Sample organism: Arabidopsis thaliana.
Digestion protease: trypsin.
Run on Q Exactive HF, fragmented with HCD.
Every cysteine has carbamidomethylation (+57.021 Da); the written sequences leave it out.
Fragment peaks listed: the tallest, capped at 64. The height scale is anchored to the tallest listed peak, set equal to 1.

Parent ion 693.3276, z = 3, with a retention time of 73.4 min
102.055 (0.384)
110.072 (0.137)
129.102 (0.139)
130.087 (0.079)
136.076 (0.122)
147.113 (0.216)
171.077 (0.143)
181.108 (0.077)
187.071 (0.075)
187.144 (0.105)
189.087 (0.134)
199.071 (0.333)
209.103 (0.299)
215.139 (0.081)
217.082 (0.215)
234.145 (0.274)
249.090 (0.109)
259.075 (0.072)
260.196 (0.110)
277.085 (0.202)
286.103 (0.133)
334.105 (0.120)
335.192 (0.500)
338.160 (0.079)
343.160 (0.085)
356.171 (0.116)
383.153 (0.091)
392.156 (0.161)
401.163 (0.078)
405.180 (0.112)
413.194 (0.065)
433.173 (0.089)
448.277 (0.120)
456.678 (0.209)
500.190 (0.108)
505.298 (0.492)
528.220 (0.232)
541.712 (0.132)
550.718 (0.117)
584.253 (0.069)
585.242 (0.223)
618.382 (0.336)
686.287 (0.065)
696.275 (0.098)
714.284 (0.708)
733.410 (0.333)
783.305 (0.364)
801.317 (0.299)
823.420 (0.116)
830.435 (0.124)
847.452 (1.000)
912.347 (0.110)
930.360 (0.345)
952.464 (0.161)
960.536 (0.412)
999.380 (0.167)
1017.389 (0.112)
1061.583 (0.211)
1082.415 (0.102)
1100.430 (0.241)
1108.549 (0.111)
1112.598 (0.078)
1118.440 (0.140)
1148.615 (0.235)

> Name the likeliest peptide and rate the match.
HAFGDGESESTLNDLGLTSK, almost certain

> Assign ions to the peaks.
Imm-E at 102.055, Imm-H at 110.072, y1-H2O at 129.102, y1-NH3 at 130.087, y1 at 147.113, int ST-H2O at 171.077, a2 at 181.108, int GE at 187.071, int TL-CO at 187.144, int ST at 189.087, int ES-H2O at 199.071, b2 at 209.103, int TL at 215.139, int ES at 217.082, y2 at 234.145, y3 at 335.192, b3-H2O at 338.160, int LND at 343.160, b3 at 356.171, b8-H2O²⁺ at 392.156, b8²⁺ at 401.163, b4 at 413.194, y4 at 448.277, b9-H2O²⁺ at 456.678, b10-H2O²⁺ at 500.190, y5 at 505.298, b5 at 528.220, b11-H2O²⁺ at 550.718, b6 at 585.242, y6 at 618.382, a7 at 686.287, b7-H2O at 696.275, b7 at 714.284, y7 at 733.410, b8-H2O at 783.305, b8 at 801.317, y8 at 847.452, b9-H2O at 912.347, b9 at 930.360, y9 at 960.536, b10-H2O at 999.380, b10 at 1017.389, y10 at 1061.583, b11-H2O at 1100.430, b11 at 1118.440, y11 at 1148.615
Likely co-fragmented peptide: M[Oxidation]EGVESFDVDIK (2+), giving y2 at 260.196, b2 at 277.085, b3 at 334.105, b4 at 433.173, y7 at 823.420, y8 at 952.464, y10 at 1108.549